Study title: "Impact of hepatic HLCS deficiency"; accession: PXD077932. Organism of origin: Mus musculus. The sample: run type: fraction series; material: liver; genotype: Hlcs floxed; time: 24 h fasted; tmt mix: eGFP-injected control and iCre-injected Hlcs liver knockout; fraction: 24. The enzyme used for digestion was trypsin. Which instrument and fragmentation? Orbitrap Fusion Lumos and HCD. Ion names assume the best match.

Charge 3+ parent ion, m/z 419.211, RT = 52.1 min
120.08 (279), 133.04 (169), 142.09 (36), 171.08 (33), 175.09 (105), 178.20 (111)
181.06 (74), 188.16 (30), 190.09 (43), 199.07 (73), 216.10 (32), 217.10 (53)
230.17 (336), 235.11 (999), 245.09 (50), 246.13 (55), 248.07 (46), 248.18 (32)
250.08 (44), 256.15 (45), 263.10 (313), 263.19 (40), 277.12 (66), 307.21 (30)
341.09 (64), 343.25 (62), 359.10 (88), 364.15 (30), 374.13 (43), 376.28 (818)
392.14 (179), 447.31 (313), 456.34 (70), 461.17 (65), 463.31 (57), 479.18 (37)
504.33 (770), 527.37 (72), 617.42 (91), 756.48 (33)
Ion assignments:
immonium F 120.08
immonium C(cam) 133.04
tag ion 230.17
a(2) 235.11
b(2)-H2O 245.09
int(SC(cam)) 248.07
b(2) 263.10
int(FE) 277.12
a(3) 364.15
b(3)-H2O 374.13
y(1) 376.28
b(3) 392.14
y(2) 447.31
b(4)-H2O 461.17
b(4) 479.18
y(3) 504.33
y(4) 617.42
Candidate sequences:
1. DFESC(cam)LGAK(tmt) | firm, 99%
Modified residues: carbamidomethylation on C5 and a TMT 6/10/11-plex tag on K9
Chemical formula: C51[13C]4H87N12[15N]O18S
Theoretical neutral mass: 1254.6117 Da
Explained intensity: 78%
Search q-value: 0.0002
Organism: Mus musculus
Precursor neutral mass: 1254.611 Da
Order not shown by the fragments: D1-F2